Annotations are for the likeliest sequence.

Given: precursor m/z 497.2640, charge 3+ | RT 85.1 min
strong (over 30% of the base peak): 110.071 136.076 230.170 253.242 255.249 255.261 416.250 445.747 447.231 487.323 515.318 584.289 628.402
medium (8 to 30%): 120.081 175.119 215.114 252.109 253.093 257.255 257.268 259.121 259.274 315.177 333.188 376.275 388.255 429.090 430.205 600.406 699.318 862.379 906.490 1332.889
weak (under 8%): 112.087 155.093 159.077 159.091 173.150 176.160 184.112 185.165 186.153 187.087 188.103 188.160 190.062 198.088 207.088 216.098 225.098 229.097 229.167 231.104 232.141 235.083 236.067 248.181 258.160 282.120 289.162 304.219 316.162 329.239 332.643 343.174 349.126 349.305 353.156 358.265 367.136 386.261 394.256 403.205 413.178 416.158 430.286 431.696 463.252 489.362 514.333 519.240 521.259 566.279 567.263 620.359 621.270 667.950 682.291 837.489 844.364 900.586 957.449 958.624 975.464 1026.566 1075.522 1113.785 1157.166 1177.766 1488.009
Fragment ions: 175.119 (y1 +R), 232.141 (y2 +G), 333.188 (y3 +T), 447.231 (y4 +N), 584.289 (y5 +H), 699.318 (y6 +D), 862.379 (y7 +Y), 431.696 (y7++), 975.464 (y8 +I), 416.250 (b1 +(tmt)-W), 515.318 (b2 +V), 628.402 (b3 +I), 906.490 (b5 +YD), 215.114 (y2-NH3), 315.177 (y3-H2O), 316.162 (y3-NH3), 430.205 (y4-NH3), 566.279 (y5-H2O), 567.263 (y5-NH3), 682.291 (y6-NH3), 844.364 (y7-H2O), 957.449 (y8-H2O), 388.255 (a1), 487.323 (a2), 600.406 (a3), 159.077 (internal TG), 188.103 (internal NT-CO), 198.088 (internal NT-H2O), 216.098 (internal NT), 225.098 (internal DH-CO), 252.109 (internal HN), 253.093 (internal DH), 353.156 (internal HNT), 367.136 (internal DHN), 416.158 (internal YDH), 110.071 (imm. H), 112.087 (imm. R-NH3), 136.076 (imm. Y), 159.091 (imm. W), 230.170 (tag ion)
Top hit: (tmt)-WVIYDHNTGR (almost certain)
PTMs: a TMT 6/10/11-plex tag on the N-terminus
Molecular formula: C65[13C]4H101N18[15N]O18
Precursor mass error: +1.7 ppm
Explained intensity: 65%
Cleavages seen: 9 of 9
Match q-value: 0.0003
Protein's organism: Cyprinodon variegatus

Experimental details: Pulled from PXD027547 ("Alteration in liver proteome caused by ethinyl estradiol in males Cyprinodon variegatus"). Taxon: Cyprinodon variegatus. Conditions of this sample: run type: fraction series; material: liver; sex: male; TMT mix: 5 ethinyl estradiol 100 ng/L pools and 5 solvent control (DMSO) pools; time: 7 days exposure. Proteolysis was carried out with trypsin. Instrument for these spectra: LTQ Orbitrap Elite.